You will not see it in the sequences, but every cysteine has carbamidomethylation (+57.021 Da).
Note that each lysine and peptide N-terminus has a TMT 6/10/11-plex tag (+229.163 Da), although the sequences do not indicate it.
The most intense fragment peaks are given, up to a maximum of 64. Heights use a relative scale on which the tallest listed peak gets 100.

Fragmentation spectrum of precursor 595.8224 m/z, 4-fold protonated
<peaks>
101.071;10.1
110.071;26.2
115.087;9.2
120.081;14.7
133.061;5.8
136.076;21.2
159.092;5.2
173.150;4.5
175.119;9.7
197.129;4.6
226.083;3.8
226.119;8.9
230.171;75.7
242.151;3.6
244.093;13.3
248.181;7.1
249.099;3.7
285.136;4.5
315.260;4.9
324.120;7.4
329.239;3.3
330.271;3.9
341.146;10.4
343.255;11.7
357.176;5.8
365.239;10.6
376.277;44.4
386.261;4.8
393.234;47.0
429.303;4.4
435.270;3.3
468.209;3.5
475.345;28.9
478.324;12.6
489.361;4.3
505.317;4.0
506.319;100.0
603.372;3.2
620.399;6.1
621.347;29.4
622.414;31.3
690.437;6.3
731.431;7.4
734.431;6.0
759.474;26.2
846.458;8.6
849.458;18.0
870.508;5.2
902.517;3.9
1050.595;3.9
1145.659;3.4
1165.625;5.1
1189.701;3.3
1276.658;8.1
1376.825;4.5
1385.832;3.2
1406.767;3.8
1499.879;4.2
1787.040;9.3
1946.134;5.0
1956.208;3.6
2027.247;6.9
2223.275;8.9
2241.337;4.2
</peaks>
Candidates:
1. YLPQDQLQDYQHFVK, high, 99%
Modified residues: only the fixed ones; Elemental formula: C105[13C]8H168N24[15N]2O30; Calculated mass: 2379.2629 Da; Mass error: -1.0 ppm; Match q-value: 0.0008; Measured neutral mass: 2379.260 Da; Order taken from the database: L7-Q8, Y10-Q11
Marked peaks:
m/z 376.277: y1
m/z 475.345: y2
m/z 622.414: y3
m/z 759.474: y4
m/z 1050.595: y6
m/z 1165.625: y7
m/z 1406.767: y9
m/z 393.234: b1
m/z 506.319: b2
m/z 603.372: b3
m/z 731.431: b4
m/z 846.458: b5
m/z 870.508: y5-NH3
m/z 1276.658: y8-NH3
m/z 365.239: a1
m/z 478.324: a2
m/z 226.119: int(PQ)
m/z 242.151: int(QL)
m/z 244.093: int(QD)
m/z 285.136: int(HF)
m/z 341.146: int(PQD)
m/z 357.176: int(DQL)
m/z 101.071: imm. Q
m/z 110.071: imm. H
m/z 120.081: imm. F
m/z 136.076: imm. Y
m/z 230.171: whole tag

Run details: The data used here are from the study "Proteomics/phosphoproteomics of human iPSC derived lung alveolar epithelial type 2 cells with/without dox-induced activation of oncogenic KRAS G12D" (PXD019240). Sample origin: Homo sapiens. Conditions of this sample: strain: iPSC line with NKX2-1 GFP and SFTPC tdTomato reporters; material: iPSC-derived alveolar epithelial type 2 cells; genotype: doxycycline-inducible KRAS G12D in AAVS1; extract: whole proteome; tmt mix: doxycycline vs vehicle. Cleavage enzyme: trypsin. Which instrument? Q Exactive HF-X. Fragments with a clear isotope pattern were recalculated as singly charged ions.